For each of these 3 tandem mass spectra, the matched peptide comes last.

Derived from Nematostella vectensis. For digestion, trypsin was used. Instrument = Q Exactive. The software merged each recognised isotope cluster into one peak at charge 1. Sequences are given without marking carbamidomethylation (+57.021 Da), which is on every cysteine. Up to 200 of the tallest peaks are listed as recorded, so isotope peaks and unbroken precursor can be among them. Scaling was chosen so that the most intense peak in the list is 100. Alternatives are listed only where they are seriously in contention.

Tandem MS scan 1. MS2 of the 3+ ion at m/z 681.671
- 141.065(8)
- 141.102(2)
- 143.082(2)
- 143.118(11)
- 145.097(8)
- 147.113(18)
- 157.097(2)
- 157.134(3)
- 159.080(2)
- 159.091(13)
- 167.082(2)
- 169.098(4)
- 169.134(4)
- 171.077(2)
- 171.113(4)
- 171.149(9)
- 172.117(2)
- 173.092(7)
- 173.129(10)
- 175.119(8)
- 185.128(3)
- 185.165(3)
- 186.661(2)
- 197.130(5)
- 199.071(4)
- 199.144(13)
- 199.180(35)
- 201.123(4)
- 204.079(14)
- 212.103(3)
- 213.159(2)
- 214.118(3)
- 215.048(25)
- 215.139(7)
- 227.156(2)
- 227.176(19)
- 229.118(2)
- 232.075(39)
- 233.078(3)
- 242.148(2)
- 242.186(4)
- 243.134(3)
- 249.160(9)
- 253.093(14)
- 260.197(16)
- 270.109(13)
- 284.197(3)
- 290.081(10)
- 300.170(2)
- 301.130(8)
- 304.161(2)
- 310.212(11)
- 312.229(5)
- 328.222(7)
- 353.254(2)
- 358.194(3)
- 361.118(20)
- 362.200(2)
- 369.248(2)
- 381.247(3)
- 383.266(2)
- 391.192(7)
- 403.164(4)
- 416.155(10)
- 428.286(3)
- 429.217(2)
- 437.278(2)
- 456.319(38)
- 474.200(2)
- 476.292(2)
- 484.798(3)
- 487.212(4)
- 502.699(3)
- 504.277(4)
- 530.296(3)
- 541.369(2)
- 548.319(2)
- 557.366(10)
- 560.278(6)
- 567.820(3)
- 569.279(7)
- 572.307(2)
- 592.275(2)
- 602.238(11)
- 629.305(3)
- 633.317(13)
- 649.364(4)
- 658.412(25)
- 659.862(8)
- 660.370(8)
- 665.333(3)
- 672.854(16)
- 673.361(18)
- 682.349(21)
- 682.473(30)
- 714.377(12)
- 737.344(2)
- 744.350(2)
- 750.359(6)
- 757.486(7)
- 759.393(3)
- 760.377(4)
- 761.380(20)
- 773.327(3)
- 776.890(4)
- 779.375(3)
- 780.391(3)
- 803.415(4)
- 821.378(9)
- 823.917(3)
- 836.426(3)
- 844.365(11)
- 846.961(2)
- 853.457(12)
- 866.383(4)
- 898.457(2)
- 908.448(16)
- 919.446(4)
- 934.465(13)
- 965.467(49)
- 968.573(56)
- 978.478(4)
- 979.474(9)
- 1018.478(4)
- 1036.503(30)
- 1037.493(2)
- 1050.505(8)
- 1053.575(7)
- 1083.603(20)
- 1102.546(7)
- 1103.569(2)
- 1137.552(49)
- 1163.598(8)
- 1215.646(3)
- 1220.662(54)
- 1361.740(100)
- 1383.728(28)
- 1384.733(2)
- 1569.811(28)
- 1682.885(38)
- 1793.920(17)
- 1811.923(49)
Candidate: ACELWYHDPNVTTPVLK
Probability correct: 0.99
Annotated peaks:
| m/z | ion |
|---|---|
| 968.573 | y9 |
| 1220.662 | y11 |
| 1811.923 | y15 |
| 232.075 | b2 |
| 456.319 | y4 |
| 1682.885 | y14 |
| 1569.811 | y13 |
| 1383.728 | y12 |
| 658.412 | y6 |
| 361.118 | b3 |
| 1083.603 | y10 |
| 147.113 | y1 |
| 1793.920 | y15-H2O |
| 260.197 | y2 |
| 204.079 | a2 |
| 159.091 | immonium W |
| 310.212 | int. PVL |
| 602.238 | int. WYHD |
| 416.155 | int. YHD |
| 557.366 | y5 |
| 757.486 | y7 |
| 403.164 | int. CEL |
| 242.186 | y2-H2O |
| 487.212 | int. WYH |
| 776.890 | y13-NH3++ |
| 484.798 | y9++ |
| 233.078 | b2 isotope |
| 1384.733 | y12 isotope |
| 592.275 | int. ELWY |
| 474.200 | b4 |

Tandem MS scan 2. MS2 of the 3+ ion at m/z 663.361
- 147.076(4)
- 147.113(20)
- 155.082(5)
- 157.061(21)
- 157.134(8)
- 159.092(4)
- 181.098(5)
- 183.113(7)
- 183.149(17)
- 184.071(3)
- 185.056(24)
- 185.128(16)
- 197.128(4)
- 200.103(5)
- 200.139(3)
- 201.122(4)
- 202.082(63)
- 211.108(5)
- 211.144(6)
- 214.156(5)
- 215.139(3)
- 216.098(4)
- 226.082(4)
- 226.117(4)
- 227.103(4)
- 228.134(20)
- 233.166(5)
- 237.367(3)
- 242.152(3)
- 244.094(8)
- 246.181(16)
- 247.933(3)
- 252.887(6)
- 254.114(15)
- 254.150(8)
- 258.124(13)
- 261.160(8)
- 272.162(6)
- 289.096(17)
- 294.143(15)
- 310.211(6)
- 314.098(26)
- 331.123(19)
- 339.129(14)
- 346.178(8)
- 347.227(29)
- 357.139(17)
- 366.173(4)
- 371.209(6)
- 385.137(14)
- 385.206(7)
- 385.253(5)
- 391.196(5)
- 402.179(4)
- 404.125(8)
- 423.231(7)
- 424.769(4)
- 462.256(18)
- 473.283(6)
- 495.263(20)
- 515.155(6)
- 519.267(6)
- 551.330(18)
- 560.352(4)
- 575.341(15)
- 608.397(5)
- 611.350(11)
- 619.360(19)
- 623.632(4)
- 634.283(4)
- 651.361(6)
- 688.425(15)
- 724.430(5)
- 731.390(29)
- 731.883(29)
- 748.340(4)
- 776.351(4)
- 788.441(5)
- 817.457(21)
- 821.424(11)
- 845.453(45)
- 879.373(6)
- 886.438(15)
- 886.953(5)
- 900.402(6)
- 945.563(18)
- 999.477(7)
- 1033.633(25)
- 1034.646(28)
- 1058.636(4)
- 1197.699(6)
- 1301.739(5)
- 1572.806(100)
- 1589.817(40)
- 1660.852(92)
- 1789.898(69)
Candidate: LNYCQLYPIVIHIDVK
Probability correct: 0.90
Annotated peaks:
| m/z | ion |
|---|---|
| 1033.633 | y9 |
| 147.113 | y1 |
| 228.134 | b2 |
| 246.181 | y2 |
| 611.350 | y5 |
| 211.108 | b2-NH3 |
| 391.196 | b3 |
| 724.430 | y6 |
| 200.139 | a2 |

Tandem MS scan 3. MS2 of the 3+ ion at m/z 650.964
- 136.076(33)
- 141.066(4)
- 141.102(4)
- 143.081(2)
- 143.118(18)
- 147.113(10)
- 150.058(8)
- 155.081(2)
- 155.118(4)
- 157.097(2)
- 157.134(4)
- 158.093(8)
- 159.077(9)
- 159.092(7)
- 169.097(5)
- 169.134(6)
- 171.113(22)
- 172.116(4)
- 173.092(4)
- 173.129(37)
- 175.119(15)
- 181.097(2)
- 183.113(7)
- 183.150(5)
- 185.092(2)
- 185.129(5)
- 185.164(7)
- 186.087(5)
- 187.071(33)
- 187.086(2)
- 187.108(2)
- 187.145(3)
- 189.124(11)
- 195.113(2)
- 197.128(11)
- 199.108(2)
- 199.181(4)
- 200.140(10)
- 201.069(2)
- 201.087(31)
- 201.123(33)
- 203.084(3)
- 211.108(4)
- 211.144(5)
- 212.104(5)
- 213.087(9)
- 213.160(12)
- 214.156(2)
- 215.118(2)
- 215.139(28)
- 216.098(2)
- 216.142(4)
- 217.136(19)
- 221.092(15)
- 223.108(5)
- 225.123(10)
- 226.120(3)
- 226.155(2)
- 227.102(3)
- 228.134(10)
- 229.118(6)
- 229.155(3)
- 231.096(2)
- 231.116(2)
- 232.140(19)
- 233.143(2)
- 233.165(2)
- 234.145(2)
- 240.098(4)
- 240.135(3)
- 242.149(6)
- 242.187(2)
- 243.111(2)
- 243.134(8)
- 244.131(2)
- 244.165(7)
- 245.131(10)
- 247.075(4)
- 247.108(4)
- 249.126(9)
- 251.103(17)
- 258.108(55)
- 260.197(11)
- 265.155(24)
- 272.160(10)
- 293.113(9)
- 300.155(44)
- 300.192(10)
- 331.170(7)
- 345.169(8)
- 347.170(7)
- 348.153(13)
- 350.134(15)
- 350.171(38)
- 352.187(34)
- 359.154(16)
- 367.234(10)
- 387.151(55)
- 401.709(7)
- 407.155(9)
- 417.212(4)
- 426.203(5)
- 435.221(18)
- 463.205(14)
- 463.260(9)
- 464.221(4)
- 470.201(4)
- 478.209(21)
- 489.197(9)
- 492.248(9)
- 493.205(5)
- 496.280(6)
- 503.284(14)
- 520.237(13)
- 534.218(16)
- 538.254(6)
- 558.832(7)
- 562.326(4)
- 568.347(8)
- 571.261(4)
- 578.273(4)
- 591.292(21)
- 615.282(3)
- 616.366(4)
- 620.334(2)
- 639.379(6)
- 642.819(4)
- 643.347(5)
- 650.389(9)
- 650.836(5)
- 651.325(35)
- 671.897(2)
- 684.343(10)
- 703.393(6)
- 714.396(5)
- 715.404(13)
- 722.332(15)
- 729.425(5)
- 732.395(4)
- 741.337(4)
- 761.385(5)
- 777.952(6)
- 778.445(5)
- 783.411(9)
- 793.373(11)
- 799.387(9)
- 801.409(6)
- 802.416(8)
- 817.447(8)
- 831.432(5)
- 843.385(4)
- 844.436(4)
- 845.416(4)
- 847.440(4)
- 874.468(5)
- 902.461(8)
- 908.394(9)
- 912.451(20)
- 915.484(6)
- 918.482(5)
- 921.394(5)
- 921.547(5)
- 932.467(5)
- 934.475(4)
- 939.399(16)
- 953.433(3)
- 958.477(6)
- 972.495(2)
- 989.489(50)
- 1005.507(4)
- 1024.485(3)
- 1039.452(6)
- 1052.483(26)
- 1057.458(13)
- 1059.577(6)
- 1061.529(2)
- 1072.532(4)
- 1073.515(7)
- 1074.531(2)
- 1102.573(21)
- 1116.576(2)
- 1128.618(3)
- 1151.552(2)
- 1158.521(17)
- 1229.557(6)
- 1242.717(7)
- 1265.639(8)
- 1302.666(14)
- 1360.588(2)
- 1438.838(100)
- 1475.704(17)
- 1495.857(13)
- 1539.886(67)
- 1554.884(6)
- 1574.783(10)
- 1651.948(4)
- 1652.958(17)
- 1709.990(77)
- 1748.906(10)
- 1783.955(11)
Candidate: LNNRGEVEMDAMIMDGR
Probability correct: 0.90
Annotated peaks:
| m/z | ion |
|---|---|
| 591.292 | y5 |
| 478.209 | y4 |
| 912.451 | b8 |
| 232.140 | y2 |
| 1158.521 | b10 |
| 722.332 | y6 |
| 175.119 | y1 |
| 793.373 | y7 |
| 200.140 | a2 |
| 684.343 | b6 |
| 228.134 | b2 |
| 783.411 | b7 |
| 908.394 | y8 |
| 158.093 | y1-NH3 |
| 347.170 | y3 |
| 1229.557 | b11 |
| 211.108 | b2-NH3 |
| 615.282 | b11++ |
| 233.143 | y2 isotope |
| 1360.588 | b12 |
| 231.096 | y4-NH3++ |